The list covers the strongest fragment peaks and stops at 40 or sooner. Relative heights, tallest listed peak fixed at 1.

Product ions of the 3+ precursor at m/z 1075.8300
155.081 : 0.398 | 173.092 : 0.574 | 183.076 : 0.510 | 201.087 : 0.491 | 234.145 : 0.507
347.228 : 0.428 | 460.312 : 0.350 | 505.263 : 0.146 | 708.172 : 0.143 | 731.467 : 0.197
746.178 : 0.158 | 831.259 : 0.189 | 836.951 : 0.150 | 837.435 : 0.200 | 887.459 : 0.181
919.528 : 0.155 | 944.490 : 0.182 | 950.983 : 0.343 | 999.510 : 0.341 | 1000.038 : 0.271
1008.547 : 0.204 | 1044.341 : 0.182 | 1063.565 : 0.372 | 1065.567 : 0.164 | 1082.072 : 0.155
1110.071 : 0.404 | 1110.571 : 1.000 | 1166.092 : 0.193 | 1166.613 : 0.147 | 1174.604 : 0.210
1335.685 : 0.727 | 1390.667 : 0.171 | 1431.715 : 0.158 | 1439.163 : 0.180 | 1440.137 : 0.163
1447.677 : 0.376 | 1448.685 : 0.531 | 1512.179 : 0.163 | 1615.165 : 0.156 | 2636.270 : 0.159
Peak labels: y2 (234.145); y3 (347.228); y4 (460.312); y7 (731.467); y9 (919.528); y15 (1335.685); y19^2+ (887.459); y23^2+ (1110.071); b28^2+ (1440.137); y21-17^2+ (999.510); y23^2+ isotope (1110.571)
Peptide matches:
* (+43.01)-AESC(+57.02)DC(+57.02)LQGFQLTHSLGGGTGSGMGTLLISK	tentative, 45%
* (+43.01)-AESC(+57.02)DC(+57.02)LQGFQLTHSLGGGTGSGMGTLLLSK	tentative, 45%
Leucine and isoleucine cannot be told apart here.
Measured neutral mass: 3224.468 Da

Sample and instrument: Species of origin: Homo sapiens. Fragmentation used: HCD.